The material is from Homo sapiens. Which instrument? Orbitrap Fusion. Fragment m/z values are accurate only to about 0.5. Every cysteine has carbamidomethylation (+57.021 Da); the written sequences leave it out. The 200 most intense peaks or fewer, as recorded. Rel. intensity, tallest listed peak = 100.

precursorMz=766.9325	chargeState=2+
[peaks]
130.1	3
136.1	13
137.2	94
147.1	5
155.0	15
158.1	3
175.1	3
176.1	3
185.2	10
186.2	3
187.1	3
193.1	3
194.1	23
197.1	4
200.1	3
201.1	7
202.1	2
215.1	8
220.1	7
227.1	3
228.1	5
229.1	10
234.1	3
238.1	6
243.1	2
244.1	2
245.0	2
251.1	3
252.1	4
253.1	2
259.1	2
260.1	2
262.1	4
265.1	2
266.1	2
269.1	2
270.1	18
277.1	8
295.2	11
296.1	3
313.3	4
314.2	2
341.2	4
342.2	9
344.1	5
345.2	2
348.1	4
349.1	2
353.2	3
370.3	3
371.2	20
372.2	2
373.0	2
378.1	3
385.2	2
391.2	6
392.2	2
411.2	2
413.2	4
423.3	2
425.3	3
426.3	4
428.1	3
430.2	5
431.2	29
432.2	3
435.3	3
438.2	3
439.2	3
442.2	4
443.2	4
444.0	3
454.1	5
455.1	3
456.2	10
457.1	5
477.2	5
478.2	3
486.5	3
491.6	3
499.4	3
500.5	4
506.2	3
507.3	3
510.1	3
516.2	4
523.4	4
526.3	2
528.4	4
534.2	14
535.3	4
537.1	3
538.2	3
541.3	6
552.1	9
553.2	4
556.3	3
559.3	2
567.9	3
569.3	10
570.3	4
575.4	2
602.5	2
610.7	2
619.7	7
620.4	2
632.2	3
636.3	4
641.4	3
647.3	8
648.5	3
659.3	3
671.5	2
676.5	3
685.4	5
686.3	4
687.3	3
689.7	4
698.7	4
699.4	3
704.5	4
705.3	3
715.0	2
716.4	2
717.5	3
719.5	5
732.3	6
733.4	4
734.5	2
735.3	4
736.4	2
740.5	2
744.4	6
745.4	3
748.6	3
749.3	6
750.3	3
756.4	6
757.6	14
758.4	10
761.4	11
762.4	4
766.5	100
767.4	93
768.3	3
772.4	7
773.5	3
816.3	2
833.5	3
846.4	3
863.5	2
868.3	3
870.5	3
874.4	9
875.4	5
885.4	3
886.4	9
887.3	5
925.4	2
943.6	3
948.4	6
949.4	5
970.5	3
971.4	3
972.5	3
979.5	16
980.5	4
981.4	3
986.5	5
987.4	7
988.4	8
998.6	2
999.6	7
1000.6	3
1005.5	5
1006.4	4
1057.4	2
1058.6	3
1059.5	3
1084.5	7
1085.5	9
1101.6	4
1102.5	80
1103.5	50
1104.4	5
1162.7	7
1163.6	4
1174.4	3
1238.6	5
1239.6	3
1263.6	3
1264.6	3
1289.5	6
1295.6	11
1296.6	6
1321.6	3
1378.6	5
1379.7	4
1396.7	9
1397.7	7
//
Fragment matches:
- y1, 155.0
- y2, 270.1
- y3, 371.2
- y4, 534.2
- y5, 647.3
- y6, 761.4
- y7, 874.4
- y8, 1005.5
- y9, 1102.5
- y10, 1238.6
- y11, 1295.6
- y12, 1396.7
- b2, 238.1
- b3, 295.2
- b4, 431.2
- b5, 528.4
- b6, 659.3
- b7, 772.4
- b8, 886.4
- b9, 999.6
- b10, 1162.7
- b11, 1263.6
- y1-H2O, 137.2
- y2-H2O, 252.1
- y3-H2O, 353.2
- y4-H2O, 516.2
- y8-NH3, 988.4
- y9-NH3, 1085.5
- b2-H2O, 220.1
- b3-H2O, 277.1
- b4-H2O, 413.2
- b6-H2O, 641.4
- imm(Y), 136.1
- y3 M+1, 372.2
- b4 M+1, 432.2
- y4 M+1, 535.3
- y6 M+1, 762.4
- b7 M+1, 773.5
- y7 M+1, 875.4
- b8 M+1, 887.3
- b9 M+1, 1000.6
- y8 M+1, 1006.4
- y9 M+1, 1103.5
- b10 M+1, 1163.6
- y10 M+1, 1239.6
- b11 M+1, 1264.6
- y11 M+1, 1296.6
- y12 M+1, 1397.7
ID: K[Label:13C(6)15N(2)]TGK[Label:13C(6)15N(2)]PMINLYTDK[Label:13C(6)15N(2)] (near certain)
Formula: C49[13C]18H113N11[15N]6O20S
Mass error: +0.7 ppm
Matched intensity: 41%
Measured neutral mass: 1531.850 Da
Residues the ladder does not order: none